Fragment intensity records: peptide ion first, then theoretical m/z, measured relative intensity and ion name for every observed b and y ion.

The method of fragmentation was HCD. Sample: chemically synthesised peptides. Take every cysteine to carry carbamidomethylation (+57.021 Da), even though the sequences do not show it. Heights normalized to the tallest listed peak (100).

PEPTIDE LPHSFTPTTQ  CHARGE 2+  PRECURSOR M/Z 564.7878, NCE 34
147.076 = 100 y(1)
211.144 = 5 b(2)
248.124 = 70 y(2)
342.179 = 1 b(6)^2
348.203 = 16 b(3)
349.172 = 2 y(3)
390.706 = 3 b(7)^2
435.235 = 7 b(4)
441.229 = 3 b(8)^2
446.225 = 17 y(4)
491.753 = 1 b(9)^2
547.272 = 3 y(5)
582.303 = 8 b(5)
683.351 = 27 b(6)
780.404 = 2 b(7)
881.452 = 8 b(8)
982.499 = 4 b(9)

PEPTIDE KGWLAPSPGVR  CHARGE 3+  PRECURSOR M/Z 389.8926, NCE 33
175.119 = 19 y(1)
186.124 = 3 b(2)
214.634 = 26 y(4)^2
243.147 = 1 b(4)^2
274.187 = 3 y(2)
278.666 = 2 b(5)^2
306.677 = 5 y(6)^2
327.192 = 1 b(6)^2
331.209 = 30 y(3)
372.203 = 7 b(3)
428.262 = 100 y(4)
485.287 = 40 b(4)
497.279 = 3 b(10)^2
515.294 = 25 y(5)
556.324 = 54 b(5)
612.346 = 38 y(6)
653.377 = 1 b(6)
683.383 = 1 y(7)
740.409 = 2 b(7)

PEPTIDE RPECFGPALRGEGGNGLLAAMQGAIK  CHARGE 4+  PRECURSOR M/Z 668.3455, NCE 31
147.113 = 7 y(1)
254.161 = 2 b(2)
260.197 = 4 y(2)
272.121 = 1 b(4)^2
324.181 = 3 y(6)^2
331.234 = 2 y(3)
345.655 = 1 b(5)^2
359.699 = 2 y(7)^2
374.166 = 3 b(6)^2
383.204 = 2 b(3)
388.255 = 11 y(4)
395.218 = 3 y(8)^2
422.692 = 1 b(7)^2
451.760 = 5 y(9)^2
458.211 = 1 b(8)^2
495.574 = 1 b(14)^3
514.753 = 1 b(9)^2
516.314 = 12 y(5)
533.588 = 4 b(15)^3
543.234 = 2 b(4)
552.595 = 24 b(16)^3
585.989 = 1 y(18)^3
590.290 = 2 b(17)^3
592.803 = 3 b(10)^2
621.314 = 1 b(11)^2
627.984 = 1 b(18)^3
647.354 = 26 y(6)
675.343 = 1 b(20)^3
685.835 = 3 b(12)^2
714.346 = 2 b(13)^2
718.392 = 41 y(7)
742.857 = 9 b(14)^2
747.324 = 3 b(6)
780.716 = 1 b(23)^3
789.429 = 52 y(8)
799.878 = 5 b(15)^2
806.407 = 1 y(24)^3
828.389 = 100 b(16)^2
884.931 = 76 b(17)^2
902.513 = 23 y(9)
941.473 = 11 b(18)^2
976.992 = 3 b(19)^2
1012.510 = 3 b(20)^2
1015.597 = 1 y(10)
1078.030 = 1 b(21)^2

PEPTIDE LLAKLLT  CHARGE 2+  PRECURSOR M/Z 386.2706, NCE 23
120.066 = 11 y(1)
227.175 = 30 b(2)
233.150 = 2 y(2)
298.213 = 1 b(3)
326.741 = 1 b(6)^2
329.729 = 3 y(6)^2
346.234 = 2 y(3)
426.307 = 22 b(4)
474.329 = 6 y(4)
539.392 = 15 b(5)
545.366 = 100 y(5)
652.476 = 8 b(6)
658.450 = 31 y(6)

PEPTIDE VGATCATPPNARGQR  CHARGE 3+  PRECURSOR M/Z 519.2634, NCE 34
157.097 = 30 b(2)
175.119 = 9 y(1)
228.134 = 13 b(3)
303.178 = 1 y(2)
329.182 = 4 b(4)
360.199 = 3 y(3)
399.720 = 7 y(7)^2
448.246 = 80 y(8)^2
498.770 = 58 y(9)^2
534.289 = 94 y(10)^2
614.304 = 100 y(11)^2
664.828 = 57 y(12)^2
691.336 = 3 b(14)^2
700.347 = 22 y(13)^2
728.857 = 78 y(14)^2
798.433 = 3 y(7)
895.486 = 5 y(8)
1067.570 = 1 y(10)

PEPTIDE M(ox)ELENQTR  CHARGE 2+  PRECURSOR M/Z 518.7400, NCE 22
175.119 = 25 y(1)
276.167 = 13 y(2)
277.085 = 47 b(2)
390.169 = 32 b(3)
518.268 = 100 y(4)
647.311 = 47 y(5)
760.395 = 52 y(6)
862.361 = 11 b(7)
889.437 = 14 y(7)

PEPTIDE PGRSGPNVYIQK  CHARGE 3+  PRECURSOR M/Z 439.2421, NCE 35
147.113 = 36 y(1)
155.081 = 11 b(2)
228.122 = 16 b(5)^2
275.171 = 25 y(2)
276.163 = 4 y(4)^2
276.648 = 11 b(6)^2
333.670 = 56 b(7)^2
383.204 = 46 b(8)^2
388.255 = 21 y(3)
398.215 = 3 b(4)
455.236 = 46 b(5)
464.735 = 13 b(9)^2
551.319 = 36 y(4)
609.833 = 17 y(11)^2
650.387 = 9 y(5)
666.332 = 100 b(7)
765.400 = 30 b(8)
928.464 = 18 b(9)
1041.548 = 3 b(10)

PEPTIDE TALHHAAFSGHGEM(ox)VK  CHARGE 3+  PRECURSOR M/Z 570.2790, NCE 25
147.113 = 16 y(1)
173.092 = 26 b(2)
286.176 = 8 b(3)
351.688 = 10 b(7)^2
358.673 = 26 y(6)^2
387.184 = 6 y(7)^2
423.235 = 31 b(4)
425.222 = 14 b(8)^2
430.700 = 8 y(8)^2
468.738 = 14 b(9)^2
497.249 = 10 b(10)^2
504.234 = 22 y(9)^2
539.753 = 7 y(10)^2
560.294 = 10 b(5)
565.778 = 24 b(11)^2
575.271 = 41 y(11)^2
579.281 = 35 y(5)
594.289 = 8 b(12)^2
631.331 = 9 b(6)
643.801 = 100 y(12)^2
658.810 = 5 b(13)^2
702.368 = 13 b(7)
712.330 = 72 y(13)^2
716.340 = 12 y(6)
732.328 = 8 b(14)^2
768.872 = 40 y(14)^2
773.361 = 10 y(7)
781.862 = 31 b(15)^2
804.391 = 4 y(15)^2
849.437 = 7 b(8)
860.393 = 12 y(8)
936.469 = 5 b(9)
993.490 = 11 b(10)
1007.461 = 8 y(9)

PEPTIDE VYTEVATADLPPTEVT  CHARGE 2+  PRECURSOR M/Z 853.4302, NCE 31
219.134 = 10 y(2)
263.139 = 19 b(2)
493.229 = 12 b(4)
546.277 = 9 y(5)
592.298 = 7 b(5)
643.330 = 100 y(6)
663.335 = 11 b(6)
756.414 = 5 y(7)
764.383 = 7 b(7)
950.447 = 13 b(9)
1063.531 = 5 b(10)

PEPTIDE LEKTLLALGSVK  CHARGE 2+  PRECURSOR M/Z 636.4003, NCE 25
147.113 = 8 y(1)
243.134 = 19 b(2)
246.181 = 2 y(2)
333.213 = 4 y(3)
371.229 = 15 b(3)
390.235 = 13 y(4)
472.277 = 17 b(4)
503.319 = 12 y(5)
515.337 = 100 y(10)^2
574.356 = 29 y(6)
579.858 = 21 y(11)^2
585.361 = 11 b(5)
687.440 = 31 y(7)
698.445 = 11 b(6)
769.482 = 6 b(7)
800.524 = 34 y(8)
882.566 = 5 b(8)
901.572 = 81 y(9)
939.587 = 2 b(9)
1026.619 = 2 b(10)
1029.667 = 31 y(10)
1125.688 = 2 b(11)
1158.709 = 4 y(11)

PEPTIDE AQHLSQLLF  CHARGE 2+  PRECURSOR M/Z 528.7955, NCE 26
166.086 = 38 y(1)
279.170 = 22 y(2)
333.172 = 5 b(6)^2
337.162 = 2 b(3)
389.714 = 28 b(7)^2
392.254 = 1 y(3)
446.256 = 11 b(8)^2
450.246 = 3 b(4)
537.278 = 2 b(5)
665.337 = 19 b(6)
778.421 = 100 b(7)
891.505 = 37 b(8)

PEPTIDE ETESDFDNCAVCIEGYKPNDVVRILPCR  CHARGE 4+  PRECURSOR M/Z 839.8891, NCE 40
175.119 = 64 y(1)
231.098 = 29 b(2)
360.140 = 4 b(3)
432.202 = 37 y(3)
457.274 = 7 y(7)^2
506.808 = 41 y(8)^2
545.286 = 19 y(4)
562.199 = 5 b(5)
564.321 = 6 y(9)^2
658.370 = 14 y(5)
669.869 = 85 y(11)^2
697.028 = 7 y(17)^3
733.917 = 27 y(12)^2
815.448 = 21 y(13)^2
843.959 = 100 y(14)^2
908.480 = 63 y(15)^2
965.022 = 27 y(16)^2
1012.608 = 17 y(8)
1045.038 = 62 y(17)^2
1094.572 = 27 y(18)^2
1130.090 = 7 y(19)^2
1338.731 = 9 y(11)